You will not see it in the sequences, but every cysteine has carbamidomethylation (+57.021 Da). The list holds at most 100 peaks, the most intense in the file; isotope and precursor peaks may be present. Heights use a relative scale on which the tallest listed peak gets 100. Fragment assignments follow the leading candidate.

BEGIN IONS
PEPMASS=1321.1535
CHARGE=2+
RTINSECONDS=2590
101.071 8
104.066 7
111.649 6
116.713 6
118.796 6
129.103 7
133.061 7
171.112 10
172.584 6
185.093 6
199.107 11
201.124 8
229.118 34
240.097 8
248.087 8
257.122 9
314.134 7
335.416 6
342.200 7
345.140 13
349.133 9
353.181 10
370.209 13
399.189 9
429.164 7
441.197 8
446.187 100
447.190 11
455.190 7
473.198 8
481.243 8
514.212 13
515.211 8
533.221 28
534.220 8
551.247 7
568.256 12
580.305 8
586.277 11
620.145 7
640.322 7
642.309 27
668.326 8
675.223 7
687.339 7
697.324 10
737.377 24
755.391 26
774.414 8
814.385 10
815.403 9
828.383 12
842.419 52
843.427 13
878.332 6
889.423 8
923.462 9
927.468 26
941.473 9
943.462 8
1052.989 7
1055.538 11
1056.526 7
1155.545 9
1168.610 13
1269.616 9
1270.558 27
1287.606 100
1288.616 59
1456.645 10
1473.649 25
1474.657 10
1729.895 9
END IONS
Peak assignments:
  101.071 imm(Q)
  133.061 y1
  171.112 internal PT-28
  185.093 internal PS
  199.107 internal PT
  201.124 a2
  229.118 b2
  248.087 y2
  257.122 internal QQ
  314.134 internal PTD
  342.200 b3
  345.140 internal SEQ
  349.133 y3
  370.209 internal QQL
  399.189 internal PSDV
  429.164 y4-17
  446.187 y4
  447.190 y4 13C
  473.198 internal SEQQ
  514.212 internal PSDVD
  515.211 internal PSDVD 13C
  533.221 y5
  534.220 y5 13C
  642.309 internal PSDVDK
  668.326 b6-18
  774.414 y7
  814.385 b7
  889.423 y8
  927.468 b8
  1055.538 b9
  1168.610 b10
  1269.616 y12-18
  1270.558 y12-17
  1287.606 y12
  1288.616 y12 13C
  1456.645 y13-17
ID: VELSEQQLQLWPSDVDKLSPTDN (high, 99%)
Formula: C115H181N29O42
Theoretical neutral mass: 2640.2919 Da
Mass error: +0.2 ppm
Matched intensity: 62%
Cleavages seen: 14 of 22
Species: Homo sapiens
Measured neutral mass: 2640.292 Da

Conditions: The sample was obtained from Homo sapiens. Sample conditions: run type: fraction series; material: post-mortem brain tissue; clinical group: dementia; fraction: ERLIC fraction 16. Method used for fragmentation: HCD.